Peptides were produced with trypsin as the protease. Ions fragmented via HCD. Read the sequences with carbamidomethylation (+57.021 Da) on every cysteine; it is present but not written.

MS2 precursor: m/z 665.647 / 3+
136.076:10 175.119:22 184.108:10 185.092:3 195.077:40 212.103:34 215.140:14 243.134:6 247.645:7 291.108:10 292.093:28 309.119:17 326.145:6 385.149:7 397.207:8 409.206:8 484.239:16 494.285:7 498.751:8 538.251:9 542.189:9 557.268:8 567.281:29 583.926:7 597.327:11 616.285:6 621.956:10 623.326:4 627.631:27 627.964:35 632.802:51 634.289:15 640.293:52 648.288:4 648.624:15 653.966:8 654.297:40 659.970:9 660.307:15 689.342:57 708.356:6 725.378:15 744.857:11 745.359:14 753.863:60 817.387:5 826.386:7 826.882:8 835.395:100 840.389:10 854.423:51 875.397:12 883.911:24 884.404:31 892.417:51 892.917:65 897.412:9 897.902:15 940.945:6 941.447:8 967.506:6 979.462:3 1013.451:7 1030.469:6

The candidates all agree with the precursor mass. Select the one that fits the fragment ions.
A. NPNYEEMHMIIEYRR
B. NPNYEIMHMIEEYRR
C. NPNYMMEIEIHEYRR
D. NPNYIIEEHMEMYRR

B, namely NPNYEIMHMIEEYRR. Looking at matched b and y ions, we get 11 for A, 14 for B, 10 for C and 9 for D.

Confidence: high, 99%
Fragment assignments:
- 136.076: immonium Y
- 175.119: y1
- 184.108: a2
- 195.077: b2-NH3
- 212.103: b2
- 215.140: int EI-CO
- 243.134: int EI
- 247.645: y3 2+
- 309.119: b3-NH3
- 326.145: b3
- 494.285: y3
- 498.751: y7 2+
- 557.268: y12 3+
- 567.281: y8 2+
- 623.326: y4
- 627.631: y14 3+
- 627.964: y14 3+ 13C
- 632.802: y9 2+
- 659.970: parent-NH3 3+
- 660.307: parent-NH3 3+ 13C
- 689.342: y10 2+
- 744.857: y11-H2O 2+
- 745.359: y11-H2O 2+ 13C
- 753.863: y11 2+
- 826.386: y12-H2O 2+
- 826.882: y12-NH3 2+
- 835.395: y12 2+
- 883.911: y13-NH3 2+
- 884.404: y13-NH3 2+ 13C
- 892.417: y13 2+
- 892.917: y13 2+ 13C
- 940.945: y14 2+
- 941.447: y14 2+ 13C
- 979.462: y7-NH3